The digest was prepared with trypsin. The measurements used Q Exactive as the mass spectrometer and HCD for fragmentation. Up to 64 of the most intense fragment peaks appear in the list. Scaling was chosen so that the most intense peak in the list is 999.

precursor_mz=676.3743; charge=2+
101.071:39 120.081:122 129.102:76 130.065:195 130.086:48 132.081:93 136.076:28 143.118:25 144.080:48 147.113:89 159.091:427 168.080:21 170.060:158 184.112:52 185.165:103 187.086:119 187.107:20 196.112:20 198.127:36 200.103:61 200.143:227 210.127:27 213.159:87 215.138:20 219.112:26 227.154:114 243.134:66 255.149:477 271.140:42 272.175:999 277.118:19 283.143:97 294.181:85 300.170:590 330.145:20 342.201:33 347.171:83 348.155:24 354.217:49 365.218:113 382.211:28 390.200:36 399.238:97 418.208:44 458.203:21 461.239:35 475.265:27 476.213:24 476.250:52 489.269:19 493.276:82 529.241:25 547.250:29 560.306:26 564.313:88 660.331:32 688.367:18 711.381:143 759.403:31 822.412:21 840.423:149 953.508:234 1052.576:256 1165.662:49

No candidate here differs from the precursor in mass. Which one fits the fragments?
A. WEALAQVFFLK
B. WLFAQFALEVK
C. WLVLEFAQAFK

C, i.e. WLVLEFAQAFK. The counts of b and y ions that match are 2 for A, 4 for B and 12 for C.

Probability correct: 0.99
Peaks accounted for:
ion	m/z
imm(Q)	101.07
imm(F)	120.08
y1-H2O	129.10
y1-NH3	130.09
y1	147.11
imm(W)	159.09
LV-CO internal	185.17
AQ internal	200.10
LV internal	213.16
LE-CO internal	215.14
FA internal	219.11
LE internal	243.13
AQA internal	271.14
a2	272.18
EF internal	277.12
y2	294.18
b2	300.17
EFA-H2O internal	330.15
VLE internal	342.20
FAQ internal	347.17
EFA internal	348.16
y3	365.22
LEF internal	390.20
b3	399.24
FAQA internal	418.21
LEFA internal	461.24
y4-H2O	475.27
EFAQ internal	476.21
y4-NH3	476.25
VLEF internal	489.27
y4	493.28
y5	564.31
y6	711.38
y7-H2O	822.41
y7	840.42
y8	953.51
y9	1052.58
y10	1165.66